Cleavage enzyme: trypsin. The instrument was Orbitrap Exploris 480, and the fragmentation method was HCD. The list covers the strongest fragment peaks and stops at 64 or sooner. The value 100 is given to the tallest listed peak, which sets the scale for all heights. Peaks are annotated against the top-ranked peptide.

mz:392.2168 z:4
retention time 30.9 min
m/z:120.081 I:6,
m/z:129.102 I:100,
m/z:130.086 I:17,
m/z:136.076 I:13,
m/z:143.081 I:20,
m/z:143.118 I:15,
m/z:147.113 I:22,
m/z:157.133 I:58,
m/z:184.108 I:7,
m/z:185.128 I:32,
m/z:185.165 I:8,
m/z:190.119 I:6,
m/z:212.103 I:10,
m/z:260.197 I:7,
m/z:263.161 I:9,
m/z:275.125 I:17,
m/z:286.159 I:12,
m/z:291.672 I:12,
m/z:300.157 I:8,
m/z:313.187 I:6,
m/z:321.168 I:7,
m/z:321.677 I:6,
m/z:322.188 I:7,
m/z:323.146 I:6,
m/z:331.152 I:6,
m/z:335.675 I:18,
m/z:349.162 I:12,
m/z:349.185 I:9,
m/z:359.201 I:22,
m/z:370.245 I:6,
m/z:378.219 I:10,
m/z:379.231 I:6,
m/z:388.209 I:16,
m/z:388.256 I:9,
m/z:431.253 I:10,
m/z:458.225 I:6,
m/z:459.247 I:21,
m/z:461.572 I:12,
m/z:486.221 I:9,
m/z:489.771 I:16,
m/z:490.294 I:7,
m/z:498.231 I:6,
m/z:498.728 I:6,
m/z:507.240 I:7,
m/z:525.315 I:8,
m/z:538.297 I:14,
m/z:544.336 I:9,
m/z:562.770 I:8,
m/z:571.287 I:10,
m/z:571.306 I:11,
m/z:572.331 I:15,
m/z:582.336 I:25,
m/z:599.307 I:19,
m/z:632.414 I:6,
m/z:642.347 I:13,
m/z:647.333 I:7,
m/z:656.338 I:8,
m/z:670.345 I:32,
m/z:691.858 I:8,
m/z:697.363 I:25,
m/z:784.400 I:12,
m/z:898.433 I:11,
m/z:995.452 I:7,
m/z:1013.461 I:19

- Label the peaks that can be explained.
  y1 +K = 147.113, y2 +L = 260.197, y3 +Q = 388.256, y4 +H = 525.315, y4^2+ = 263.161, y5 +G = 582.336, y5^2+ = 291.672, y6 +N(deam) = 697.363, y6^2+ = 349.185, y7 +S = 784.400, y8 +N = 898.433, b2 +IA = 185.128, b4 +AG = 313.187, y1-18 = 129.102, y1-17 = 130.086, y3-18 = 370.245, y9-17 = 995.452, y9-17^2+ = 498.231, y12-17^2+ = 647.333, a2 = 157.133, int(GHQ) = 323.146, y9-17^2+ M+1 = 498.728

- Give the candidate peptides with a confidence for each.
  IAAGIKNNSN(deam)GHQLK
Assignment confidence: 0.99

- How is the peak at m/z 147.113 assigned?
  m/z 147.113 corresponds to y1, i.e. the last residue (K), charge 1+.

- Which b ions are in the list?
  b2 and b4.